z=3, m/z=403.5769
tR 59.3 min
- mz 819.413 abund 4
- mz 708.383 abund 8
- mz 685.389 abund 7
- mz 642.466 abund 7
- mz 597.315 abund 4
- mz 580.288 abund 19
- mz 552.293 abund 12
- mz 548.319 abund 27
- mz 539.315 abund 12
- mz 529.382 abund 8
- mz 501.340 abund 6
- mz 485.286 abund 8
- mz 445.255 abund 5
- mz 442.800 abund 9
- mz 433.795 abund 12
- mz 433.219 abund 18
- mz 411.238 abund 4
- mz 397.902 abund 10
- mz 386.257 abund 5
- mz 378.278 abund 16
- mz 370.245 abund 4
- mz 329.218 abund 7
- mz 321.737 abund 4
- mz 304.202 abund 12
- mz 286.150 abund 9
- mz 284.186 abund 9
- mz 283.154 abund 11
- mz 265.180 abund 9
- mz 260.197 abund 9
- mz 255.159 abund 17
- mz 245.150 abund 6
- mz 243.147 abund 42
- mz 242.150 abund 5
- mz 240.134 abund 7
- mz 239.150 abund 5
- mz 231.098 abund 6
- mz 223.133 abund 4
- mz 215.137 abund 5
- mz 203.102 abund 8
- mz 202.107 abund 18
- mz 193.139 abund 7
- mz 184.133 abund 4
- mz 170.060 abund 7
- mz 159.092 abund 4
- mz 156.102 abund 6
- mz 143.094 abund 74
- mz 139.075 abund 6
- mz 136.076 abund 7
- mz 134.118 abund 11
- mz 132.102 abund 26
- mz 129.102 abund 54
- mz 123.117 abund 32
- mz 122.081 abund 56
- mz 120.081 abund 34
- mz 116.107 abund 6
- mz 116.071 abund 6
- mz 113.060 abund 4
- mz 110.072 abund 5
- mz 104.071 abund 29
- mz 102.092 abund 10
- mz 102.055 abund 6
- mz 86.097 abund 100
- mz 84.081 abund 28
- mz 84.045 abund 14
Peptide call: REFFKLQKI - secure, 99%
Monoisotopic mass: 1207.7077 Da
Precursor mass error: +0.9 ppm
Bonds covered: 7 of 8
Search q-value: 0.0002
Neutral mass: 1207.709 Da
Identified fragments: [(132.10, "y1+"), (260.20, "y2+"), (501.34, "y4+"), (286.15, "b2+"), (433.22, "b3+"), (580.29, "b4+"), (708.38, "b5+"), (411.24, "b6++"), (539.32, "b8++"), (370.25, "y3-H2O+"), (552.29, "a4+"), (397.90, "precursor-NH3+++"), (84.05, "Imm-E-H2O"), (84.08, "Imm-K-NH3"), (86.10, "Imm-L/I"), (102.06, "Imm-E"), (120.08, "Imm-F")]

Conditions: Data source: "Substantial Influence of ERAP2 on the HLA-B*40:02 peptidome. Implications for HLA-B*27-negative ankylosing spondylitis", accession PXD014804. organism=Homo sapiens. Sample conditions: strain: HMy2.C1R transfected with HLA-B*40:02; material: B lymphoblastoid cells; extract: HLA class I-bound peptides (W6/32 immunoaffinity, acid elution). Proteolytic digestion was not part of the sample preparation. Which instrument and fragmentation? Q Exactive and HCD.